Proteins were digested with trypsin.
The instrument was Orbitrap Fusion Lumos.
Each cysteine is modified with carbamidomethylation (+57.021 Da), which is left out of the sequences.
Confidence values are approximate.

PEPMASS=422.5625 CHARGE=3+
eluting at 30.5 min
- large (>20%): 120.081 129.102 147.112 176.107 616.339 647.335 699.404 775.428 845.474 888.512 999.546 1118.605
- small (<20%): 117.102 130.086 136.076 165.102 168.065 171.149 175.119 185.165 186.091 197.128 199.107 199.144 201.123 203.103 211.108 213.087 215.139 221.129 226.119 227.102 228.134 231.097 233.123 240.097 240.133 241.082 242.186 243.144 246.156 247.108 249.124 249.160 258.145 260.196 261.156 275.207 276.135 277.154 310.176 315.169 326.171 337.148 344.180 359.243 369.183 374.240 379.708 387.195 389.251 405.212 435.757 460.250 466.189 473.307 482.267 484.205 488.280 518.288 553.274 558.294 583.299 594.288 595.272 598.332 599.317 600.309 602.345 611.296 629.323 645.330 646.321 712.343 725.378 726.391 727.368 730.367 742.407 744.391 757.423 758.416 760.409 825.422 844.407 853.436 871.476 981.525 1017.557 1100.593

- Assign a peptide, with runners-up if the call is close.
  FTELKEENKK
P(correct): 0.99
Other candidates: none in contention

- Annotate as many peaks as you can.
  120.081 (F immonium) | 129.102 (y1-H2O) | 888.512 (y7) | 775.428 (y6) | 647.335 (y5) | 999.546 (y8-H2O) | 147.112 (y1) | 1118.605 (y9) | 629.323 (y5-H2O) | 231.097 (int TE) | 203.103 (int TE-CO) | 221.129 (a2) | 130.086 (y1-NH3) | 1017.557 (y8) | 326.171 (int TEL-H2O) | 389.251 (y3) | 242.186 (int LK) | 249.124 (b2) | 1100.593 (y9-H2O) | 243.144 (int NK) | 518.288 (y4) | 379.708 (y6-NH3++) | 275.207 (y2) | 258.145 (int KE) | 213.087 (int TE-H2O) | 310.176 (b5++) | 757.423 (y6-H2O) | 240.133 (int KE-H2O) | 435.757 (y7-H2O++) | 315.169 (y5-H2O++) | 344.180 (int TEL)